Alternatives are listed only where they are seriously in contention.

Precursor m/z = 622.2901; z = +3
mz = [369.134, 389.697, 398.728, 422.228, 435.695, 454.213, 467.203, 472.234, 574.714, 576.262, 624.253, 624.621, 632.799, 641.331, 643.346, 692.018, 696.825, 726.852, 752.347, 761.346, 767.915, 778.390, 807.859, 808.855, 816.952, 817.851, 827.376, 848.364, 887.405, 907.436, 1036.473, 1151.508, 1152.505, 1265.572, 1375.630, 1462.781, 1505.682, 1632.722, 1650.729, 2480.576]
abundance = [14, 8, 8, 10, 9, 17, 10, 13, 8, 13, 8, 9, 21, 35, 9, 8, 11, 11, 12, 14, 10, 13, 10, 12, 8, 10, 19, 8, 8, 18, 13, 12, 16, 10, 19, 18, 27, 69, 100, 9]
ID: TIEEQLDEEHLESHR, 0.99
Monoisotopic mass: 1863.8599 Da; Explained intensity: 57%; Backbone bonds with an ion: 9 of 14; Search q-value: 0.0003; Protein: PALM2-AKAP2 fusion protein (Pakap, O54931); Organism: Mus musculus; Neutral mass: 1863.848 Da; Order not fixed by the main ion series: T1-I2, L11-R15
Fragment ions: 389.697 [y6++], 576.262 [y9++], 632.799 [y10++], 641.331 [y5+], 696.825 [y11++], 752.347 [y12-H2O++], 761.346 [y12++], 778.390 [y6+], 907.436 [y7+], 1036.473 [y8+], 1151.508 [y9+], 1152.505 [y9+ iso1], 1375.630 [y11-NH3+], 1632.722 [y13-H2O+], 1650.729 [y13+]

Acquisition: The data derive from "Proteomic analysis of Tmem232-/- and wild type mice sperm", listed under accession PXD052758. Sampled organism(s): Mus musculus. Sample conditions: material: sperm from caudal epididymis; time: 8 weeks old; multiplexed genotypes: Tmem232 knockout and wild type. The proteins underwent trypsin digestion. Measured on timsTOF Pro. Fragments with a clear isotope pattern were recalculated as singly charged ions.